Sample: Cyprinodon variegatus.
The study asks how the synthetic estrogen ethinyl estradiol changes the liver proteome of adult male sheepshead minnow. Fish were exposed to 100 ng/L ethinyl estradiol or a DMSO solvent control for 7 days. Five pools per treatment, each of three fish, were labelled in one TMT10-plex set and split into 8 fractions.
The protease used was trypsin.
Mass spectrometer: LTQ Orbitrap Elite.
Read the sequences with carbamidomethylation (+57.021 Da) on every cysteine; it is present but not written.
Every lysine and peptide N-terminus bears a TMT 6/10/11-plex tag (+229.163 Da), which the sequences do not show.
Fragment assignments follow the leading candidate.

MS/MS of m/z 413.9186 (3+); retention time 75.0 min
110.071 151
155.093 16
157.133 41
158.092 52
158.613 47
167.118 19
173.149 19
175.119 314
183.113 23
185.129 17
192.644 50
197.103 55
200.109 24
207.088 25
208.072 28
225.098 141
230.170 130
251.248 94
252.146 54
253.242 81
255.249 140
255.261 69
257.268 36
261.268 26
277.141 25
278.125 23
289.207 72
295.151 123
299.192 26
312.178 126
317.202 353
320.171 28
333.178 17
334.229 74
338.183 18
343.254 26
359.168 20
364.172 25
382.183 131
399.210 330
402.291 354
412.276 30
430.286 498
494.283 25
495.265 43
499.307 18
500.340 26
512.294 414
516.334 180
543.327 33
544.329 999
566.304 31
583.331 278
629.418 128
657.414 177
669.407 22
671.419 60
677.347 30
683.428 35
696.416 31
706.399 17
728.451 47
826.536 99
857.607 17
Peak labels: y1 +R = 175.12; y2 +H = 312.18; y3 +S = 399.21; y3^2+ = 200.11; y4 +L = 512.29; y5 +A = 583.33; y6 +L = 696.42; b1 +S = 317.20; b2 +I = 430.29; b3 +N = 544.33; b4 +L = 657.41; b5 +A = 728.45; y1-NH3 = 158.09; y2-NH3 = 295.15; y3-NH3 = 382.18; y4-H2O = 494.28; y4-NH3 = 495.27; y5-NH3 = 566.30; b2-H2O = 412.28; a1 = 289.21; a2 = 402.29; a3 = 516.33; a4 = 629.42; int LA-CO = 157.13; int LA = 185.13; int SH-CO = 197.10; int SH-H2O = 207.09; int SH = 225.10; int LSH-H2O = 320.17; int LSH = 338.18; Imm-H = 110.07; tag ion = 230.17
Hits:
* SINLALSHR: 99%
Monoisotopic mass: 1238.7298 Da | Error: +3.4 ppm | Bond coverage: 8 of 8 | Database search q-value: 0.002 | From protein: Kynurenine 3-monooxygenase (KMO, A0A3Q2CHD3) | Protein's organism: Cyprinodon variegatus | Neutral mass: 1238.734 Da